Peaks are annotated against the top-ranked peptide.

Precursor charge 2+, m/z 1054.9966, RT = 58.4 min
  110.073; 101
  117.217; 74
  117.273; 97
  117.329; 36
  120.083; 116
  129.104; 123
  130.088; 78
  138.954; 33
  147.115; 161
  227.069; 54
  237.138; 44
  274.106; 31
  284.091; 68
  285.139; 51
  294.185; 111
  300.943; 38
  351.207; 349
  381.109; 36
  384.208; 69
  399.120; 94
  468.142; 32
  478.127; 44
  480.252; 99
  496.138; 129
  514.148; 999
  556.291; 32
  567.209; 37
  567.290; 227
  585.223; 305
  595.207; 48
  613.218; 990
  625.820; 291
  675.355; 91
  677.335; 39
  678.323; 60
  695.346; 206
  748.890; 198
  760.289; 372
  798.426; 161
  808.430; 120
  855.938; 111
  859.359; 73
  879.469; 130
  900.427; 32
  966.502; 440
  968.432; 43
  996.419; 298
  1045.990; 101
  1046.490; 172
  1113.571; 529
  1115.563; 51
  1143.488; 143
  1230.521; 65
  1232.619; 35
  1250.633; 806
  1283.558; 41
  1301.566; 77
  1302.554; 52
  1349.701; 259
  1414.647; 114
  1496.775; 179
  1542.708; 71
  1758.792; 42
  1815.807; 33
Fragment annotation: 147.115 = y1 +K, 294.185 = y2 +F, 351.207 = y3 +G, 480.252 = y4 +E, 567.290 = y5 +S, 695.346 = y6 +Q, 808.430 = y7 +I, 879.469 = y8 +A, 966.502 = y9 +S, 1113.571 = y10 +F, 1250.633 = y11 +H, 625.820 = y11++, 1349.701 = y12 +V, 675.355 = y12++, 1496.775 = y13 +F, 748.890 = y13++, 798.426 = y14++ +V, 855.938 = y15++ +D, 227.069 = b2 +EN[Ammonia-loss], 284.091 = b3 +G, 399.120 = b4 +D, 514.148 = b5 +D, 613.218 = b6 +V, 760.289 = b7 +F, 859.359 = b8 +V, 996.419 = b9 +H, 1143.488 = b10 +F, 1230.521 = b11 +S, 1301.566 = b12 +A, 1414.647 = b13 +I, 1542.708 = b14 +Q, 1758.792 = b16 +SE, 1815.807 = b17 +G, 129.104 = y1-H2O, 130.088 = y1-NH3, 677.335 = y6-H2O, 678.323 = y6-NH3, 1232.619 = y11-H2O, 381.109 = b4-H2O, 496.138 = b5-H2O, 595.207 = b6-H2O, 1283.558 = b12-H2O, 585.223 = a6, 1045.990 = p-H2O++, 1046.490 = p-NH3++, 237.138 = VH internal, 274.106 = SEG internal, 285.139 = HF internal, 384.208 = FVH internal, 110.073 = immonium H, 120.083 = immonium F
ID: EN[Ammonia-loss]GDDVFVHFSAIQSEGFK (70%); or none of these (30%)

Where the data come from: Recorded for this sample: material: bacterial cells; medium: meat simulation medium; time: exponential growth phase. Enzyme: trypsin. These are HCD spectra acquired on Q Exactive HF-X.